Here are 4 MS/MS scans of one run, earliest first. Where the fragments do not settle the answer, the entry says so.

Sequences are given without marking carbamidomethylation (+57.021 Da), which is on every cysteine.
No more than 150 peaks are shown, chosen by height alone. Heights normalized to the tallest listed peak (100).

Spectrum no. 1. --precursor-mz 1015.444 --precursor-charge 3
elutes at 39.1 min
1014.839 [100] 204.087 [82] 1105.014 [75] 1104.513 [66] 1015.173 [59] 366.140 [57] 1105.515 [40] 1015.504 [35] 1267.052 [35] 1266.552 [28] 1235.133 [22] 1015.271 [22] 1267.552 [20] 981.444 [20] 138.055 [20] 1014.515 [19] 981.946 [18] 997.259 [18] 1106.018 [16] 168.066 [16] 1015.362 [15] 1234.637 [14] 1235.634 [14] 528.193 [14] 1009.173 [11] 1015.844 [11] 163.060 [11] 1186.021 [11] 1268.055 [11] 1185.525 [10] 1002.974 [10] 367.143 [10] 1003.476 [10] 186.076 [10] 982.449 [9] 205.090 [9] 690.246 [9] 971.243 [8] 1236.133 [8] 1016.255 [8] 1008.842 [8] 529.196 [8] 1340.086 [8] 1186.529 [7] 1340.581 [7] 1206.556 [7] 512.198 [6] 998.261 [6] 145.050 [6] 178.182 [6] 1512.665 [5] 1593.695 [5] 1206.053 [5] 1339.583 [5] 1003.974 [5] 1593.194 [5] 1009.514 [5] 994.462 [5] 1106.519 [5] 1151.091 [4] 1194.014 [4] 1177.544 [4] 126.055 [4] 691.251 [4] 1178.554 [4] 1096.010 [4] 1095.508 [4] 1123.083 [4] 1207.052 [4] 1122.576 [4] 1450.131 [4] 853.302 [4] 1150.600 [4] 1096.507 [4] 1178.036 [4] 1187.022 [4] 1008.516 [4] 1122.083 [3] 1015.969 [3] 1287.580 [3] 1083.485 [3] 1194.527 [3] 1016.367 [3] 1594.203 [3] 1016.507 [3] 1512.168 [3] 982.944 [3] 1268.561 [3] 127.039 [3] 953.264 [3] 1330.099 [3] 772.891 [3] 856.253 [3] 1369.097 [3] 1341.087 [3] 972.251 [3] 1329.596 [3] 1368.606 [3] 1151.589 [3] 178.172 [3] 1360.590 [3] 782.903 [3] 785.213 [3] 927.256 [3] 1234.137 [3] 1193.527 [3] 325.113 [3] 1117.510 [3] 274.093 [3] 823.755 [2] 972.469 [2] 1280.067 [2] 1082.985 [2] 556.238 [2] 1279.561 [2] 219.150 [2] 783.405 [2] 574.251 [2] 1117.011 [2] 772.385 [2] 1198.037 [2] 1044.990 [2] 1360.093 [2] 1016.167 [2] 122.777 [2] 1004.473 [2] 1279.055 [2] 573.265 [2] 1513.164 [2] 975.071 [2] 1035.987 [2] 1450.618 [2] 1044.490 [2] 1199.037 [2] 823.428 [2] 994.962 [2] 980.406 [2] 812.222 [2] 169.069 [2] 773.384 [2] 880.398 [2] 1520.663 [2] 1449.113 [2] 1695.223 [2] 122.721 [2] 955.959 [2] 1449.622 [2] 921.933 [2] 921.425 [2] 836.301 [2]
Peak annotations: none
Suggested sequence: no peptide assigned

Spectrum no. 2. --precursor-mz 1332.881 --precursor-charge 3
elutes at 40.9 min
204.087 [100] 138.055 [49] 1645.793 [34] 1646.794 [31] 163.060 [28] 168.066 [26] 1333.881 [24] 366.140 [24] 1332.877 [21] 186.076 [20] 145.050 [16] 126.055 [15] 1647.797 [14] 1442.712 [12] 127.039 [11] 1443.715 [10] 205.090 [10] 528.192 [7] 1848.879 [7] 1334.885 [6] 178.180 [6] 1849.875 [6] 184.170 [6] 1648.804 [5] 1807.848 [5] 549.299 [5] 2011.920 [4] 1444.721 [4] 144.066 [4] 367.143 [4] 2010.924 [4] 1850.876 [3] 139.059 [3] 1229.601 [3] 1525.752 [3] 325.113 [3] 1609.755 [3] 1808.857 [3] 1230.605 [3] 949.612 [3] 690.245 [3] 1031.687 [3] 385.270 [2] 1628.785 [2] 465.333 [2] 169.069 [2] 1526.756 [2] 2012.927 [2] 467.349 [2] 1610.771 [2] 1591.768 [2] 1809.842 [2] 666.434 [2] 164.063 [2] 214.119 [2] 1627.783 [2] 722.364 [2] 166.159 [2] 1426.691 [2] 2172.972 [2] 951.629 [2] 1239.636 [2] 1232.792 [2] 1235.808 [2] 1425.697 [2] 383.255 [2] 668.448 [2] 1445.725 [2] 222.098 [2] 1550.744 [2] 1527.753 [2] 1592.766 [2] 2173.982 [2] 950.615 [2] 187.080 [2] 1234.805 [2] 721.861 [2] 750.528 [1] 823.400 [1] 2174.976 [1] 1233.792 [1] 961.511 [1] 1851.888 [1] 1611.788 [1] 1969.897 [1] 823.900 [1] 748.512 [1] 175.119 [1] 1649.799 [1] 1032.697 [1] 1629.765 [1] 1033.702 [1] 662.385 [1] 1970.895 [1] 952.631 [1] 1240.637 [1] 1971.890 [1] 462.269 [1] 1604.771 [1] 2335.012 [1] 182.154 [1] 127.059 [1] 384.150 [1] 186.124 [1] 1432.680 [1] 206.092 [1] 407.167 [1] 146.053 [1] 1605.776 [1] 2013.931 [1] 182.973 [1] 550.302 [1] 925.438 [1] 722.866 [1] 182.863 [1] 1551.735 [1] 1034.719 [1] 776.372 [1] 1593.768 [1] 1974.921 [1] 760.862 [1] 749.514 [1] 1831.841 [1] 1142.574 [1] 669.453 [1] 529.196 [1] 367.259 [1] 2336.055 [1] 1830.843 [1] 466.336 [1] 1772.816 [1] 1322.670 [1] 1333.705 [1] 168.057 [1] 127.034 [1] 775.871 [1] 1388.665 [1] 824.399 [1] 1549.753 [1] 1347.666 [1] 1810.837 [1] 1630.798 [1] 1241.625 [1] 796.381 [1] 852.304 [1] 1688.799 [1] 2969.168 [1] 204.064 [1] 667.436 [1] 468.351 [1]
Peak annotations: 138.06 = oxonium HexNAc fragment, 139.06 = oxonium HexNAc fragment isotope, 144.07 = oxonium HexNAc fragment, 168.07 = oxonium HexNAc-2H2O, 169.07 = oxonium HexNAc-2H2O isotope, 175.12 = y1, 186.08 = oxonium HexNAc-H2O, 186.12 = a2, 187.08 = oxonium HexNAc-H2O isotope, 204.09 = oxonium HexNAc, 205.09 = oxonium HexNAc isotope, 206.09 = oxonium HexNAc 2nd isotope, 214.12 = b2, 366.14 = oxonium HexHexNAc, 367.14 = oxonium HexHexNAc isotope, 462.27 = y4, 528.19 = oxonium Hex2HexNAc, 529.20 = oxonium Hex2HexNAc isotope, 549.30 = y5, 550.30 = y5 isotope, 662.39 = y6, 721.86 = Y1^2, 722.36 = Y1^2 isotope, 722.87 = Y1^2 2nd isotope, 823.40 = Y2^2, 823.90 = Y2^2 isotope, 824.40 = Y2^2 2nd isotope, 1239.64 = Y0, 1240.64 = Y0 isotope, 1332.88 = prec^3, 1442.71 = Y1, 1443.72 = Y1 isotope, 1444.72 = Y1 2nd isotope, 1445.73 = Y1 3rd isotope, 1645.79 = Y2, 1646.79 = Y2 isotope, 1647.80 = Y2 2nd isotope, 1648.80 = Y2 3rd isotope, 1807.85 = Y3, 1808.86 = Y3 isotope, 1969.90 = Y4, 1970.90 = Y4 isotope, 1971.89 = Y4 2nd isotope
Suggested sequence: NVSYNISSTVR carrying about 2757 Da of N-glycan of unsettled composition (90%)

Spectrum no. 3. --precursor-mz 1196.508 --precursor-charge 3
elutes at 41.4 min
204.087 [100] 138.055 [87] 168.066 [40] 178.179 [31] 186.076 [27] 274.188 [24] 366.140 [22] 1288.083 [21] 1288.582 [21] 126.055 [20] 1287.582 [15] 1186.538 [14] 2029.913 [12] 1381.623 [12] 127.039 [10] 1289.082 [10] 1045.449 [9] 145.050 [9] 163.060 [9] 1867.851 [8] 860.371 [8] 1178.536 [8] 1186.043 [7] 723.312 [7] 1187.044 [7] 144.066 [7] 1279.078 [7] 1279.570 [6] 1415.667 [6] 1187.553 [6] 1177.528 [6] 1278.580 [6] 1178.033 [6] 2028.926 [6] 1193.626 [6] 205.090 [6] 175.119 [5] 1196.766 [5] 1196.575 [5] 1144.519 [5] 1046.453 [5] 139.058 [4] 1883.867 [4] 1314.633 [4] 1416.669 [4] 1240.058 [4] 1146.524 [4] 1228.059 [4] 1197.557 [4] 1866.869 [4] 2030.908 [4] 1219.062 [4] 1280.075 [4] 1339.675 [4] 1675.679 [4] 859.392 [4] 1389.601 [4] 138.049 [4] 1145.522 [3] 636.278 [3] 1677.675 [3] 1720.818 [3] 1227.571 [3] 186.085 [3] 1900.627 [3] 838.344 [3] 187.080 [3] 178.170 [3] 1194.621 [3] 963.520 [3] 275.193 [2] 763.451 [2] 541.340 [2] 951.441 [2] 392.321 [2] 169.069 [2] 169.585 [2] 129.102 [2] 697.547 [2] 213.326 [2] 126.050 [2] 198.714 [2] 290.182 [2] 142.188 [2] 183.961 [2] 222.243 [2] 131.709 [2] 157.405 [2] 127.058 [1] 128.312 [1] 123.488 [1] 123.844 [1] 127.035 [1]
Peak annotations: 138.06 = oxonium HexNAc fragment, 139.06 = oxonium HexNAc fragment isotope, 144.07 = oxonium HexNAc fragment, 168.07 = oxonium HexNAc-2H2O, 169.07 = oxonium HexNAc-2H2O isotope, 175.12 = y1, 186.08 = oxonium HexNAc-H2O, 187.08 = oxonium HexNAc-H2O isotope, 204.09 = oxonium HexNAc, 205.09 = oxonium HexNAc isotope, 274.19 = y2, 275.19 = y2 isotope, 366.14 = oxonium HexHexNAc, 636.28 = y5, 723.31 = y6, 860.37 = y7, 951.44 = y17^2, 1045.45 = y9, 1046.45 = y9 isotope, 1144.52 = y10, 1145.52 = y10 isotope, 1146.52 = y10 2nd isotope, 1186.04 = Y0^2, 1186.54 = Y0^2 isotope, 1187.04 = Y0^2 2nd isotope, 1187.55 = Y0^2 3rd isotope, 1227.57 = b11, 1287.58 = Y1^2, 1288.08 = Y1^2 isotope, 1288.58 = Y1^2 2nd isotope, 1289.08 = Y1^2 3rd isotope, 1314.63 = y12, 1415.67 = y13, 1416.67 = y13 isotope, 1883.87 = y17-H2O
Suggested sequence: WPADKEN[Glycan:HexNAc2Hex5]DTGIVGQHSSCDVR (90%)
From protein: Ectonucleoside triphosphate diphosphohydrolase 2 (Entpd2, O55026)
Protein's organism: Mus musculus

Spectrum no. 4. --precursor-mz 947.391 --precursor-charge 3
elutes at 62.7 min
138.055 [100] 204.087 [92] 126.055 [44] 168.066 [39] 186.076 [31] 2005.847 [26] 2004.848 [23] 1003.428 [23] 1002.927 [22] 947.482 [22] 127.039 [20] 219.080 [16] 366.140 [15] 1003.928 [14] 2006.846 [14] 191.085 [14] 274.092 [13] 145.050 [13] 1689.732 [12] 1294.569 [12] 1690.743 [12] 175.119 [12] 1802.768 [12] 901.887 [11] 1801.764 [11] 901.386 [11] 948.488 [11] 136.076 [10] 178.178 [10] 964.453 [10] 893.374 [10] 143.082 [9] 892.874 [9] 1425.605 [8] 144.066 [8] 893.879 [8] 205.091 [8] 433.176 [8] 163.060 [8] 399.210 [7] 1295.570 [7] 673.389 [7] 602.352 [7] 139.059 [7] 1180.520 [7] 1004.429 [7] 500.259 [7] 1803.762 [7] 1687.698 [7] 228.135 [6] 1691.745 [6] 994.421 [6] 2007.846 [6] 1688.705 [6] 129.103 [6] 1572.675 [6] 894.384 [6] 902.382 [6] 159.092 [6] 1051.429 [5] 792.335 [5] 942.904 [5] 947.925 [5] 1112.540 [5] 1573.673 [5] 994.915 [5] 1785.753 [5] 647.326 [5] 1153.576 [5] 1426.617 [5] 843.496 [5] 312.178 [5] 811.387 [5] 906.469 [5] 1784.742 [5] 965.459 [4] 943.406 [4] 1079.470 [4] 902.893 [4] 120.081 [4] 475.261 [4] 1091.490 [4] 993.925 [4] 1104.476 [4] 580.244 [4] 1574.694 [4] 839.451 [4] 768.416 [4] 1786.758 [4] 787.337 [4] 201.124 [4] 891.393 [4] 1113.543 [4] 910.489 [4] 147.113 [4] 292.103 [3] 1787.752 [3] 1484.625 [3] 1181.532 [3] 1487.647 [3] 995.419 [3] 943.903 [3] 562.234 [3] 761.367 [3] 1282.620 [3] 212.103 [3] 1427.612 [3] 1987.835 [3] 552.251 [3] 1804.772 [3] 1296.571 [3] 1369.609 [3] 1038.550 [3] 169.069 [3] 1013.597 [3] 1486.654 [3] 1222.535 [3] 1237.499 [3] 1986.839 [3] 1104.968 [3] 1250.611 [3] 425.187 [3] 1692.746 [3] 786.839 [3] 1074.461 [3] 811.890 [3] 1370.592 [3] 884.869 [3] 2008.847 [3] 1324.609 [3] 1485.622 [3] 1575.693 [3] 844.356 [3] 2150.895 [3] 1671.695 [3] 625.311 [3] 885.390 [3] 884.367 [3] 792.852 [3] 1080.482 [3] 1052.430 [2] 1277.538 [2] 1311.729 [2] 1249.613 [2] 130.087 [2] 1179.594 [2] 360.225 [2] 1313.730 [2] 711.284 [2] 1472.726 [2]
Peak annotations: 120.08 = F immonium, 138.06 = oxonium HexNAc fragment, 139.06 = oxonium HexNAc fragment isotope, 144.07 = oxonium HexNAc fragment, 168.07 = oxonium HexNAc-2H2O, 169.07 = oxonium HexNAc-2H2O isotope, 175.12 = y1, 186.08 = oxonium HexNAc-H2O, 191.09 = a2, 204.09 = oxonium HexNAc, 205.09 = oxonium HexNAc isotope, 219.08 = b2, 312.18 = y2, 366.14 = oxonium HexHexNAc, 399.21 = y3, 433.18 = b4, 500.26 = y4, 552.25 = a5, 562.23 = b5-H2O, 580.24 = b5, 647.33 = y5, 711.28 = b6, 761.37 = y6, 901.39 = Y0^2, 901.89 = Y0^2 isotope, 902.38 = Y0^2 2nd isotope, 1002.93 = Y1^2, 1003.43 = Y1^2 isotope, 1003.93 = Y1^2 2nd isotope, 1004.43 = Y1^2 3rd isotope, 1074.46 = y9-NH3, 1091.49 = y9, 1104.48 = Y2^2, 1104.97 = Y2^2 isotope, 1222.54 = y10, 1369.61 = y11, 1484.63 = y12, 1485.62 = y12 isotope, 1801.76 = Y0, 1802.77 = Y0 isotope, 1803.76 = Y0 2nd isotope, 1804.77 = Y0 3rd isotope, 2004.85 = Y1, 2005.85 = Y1 isotope, 2006.85 = Y1 2nd isotope, 2007.85 = Y1 3rd isotope, 2150.90 = Y1+Fuc
Suggested sequence: SMVDFMNTDNFTSHR plus an N-glycan near 1038 Da; its composition is open (90%)

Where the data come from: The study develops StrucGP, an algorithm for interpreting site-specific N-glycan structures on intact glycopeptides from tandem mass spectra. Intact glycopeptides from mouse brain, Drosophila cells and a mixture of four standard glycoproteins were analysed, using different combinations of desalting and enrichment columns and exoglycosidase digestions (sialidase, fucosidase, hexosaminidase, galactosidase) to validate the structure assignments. Proteins reduced (DTT), alkylated (iodoacetamide), trypsin digested twice, desalted on C18/HLB; intact glycopeptides enriched by Oasis MAX and/or ZIC-HILIC in different orders; some treated with exoglycosidases; LC-MS/MS on Orbitrap Fusion Lumos with stepped collision energy. Conditions of this sample: organism: Mus musculus; material: brain; treatment: hexosaminidase. Peptides were produced with trypsin as the protease. Recorded with HCD fragmentation (instrument: Orbitrap Fusion Lumos).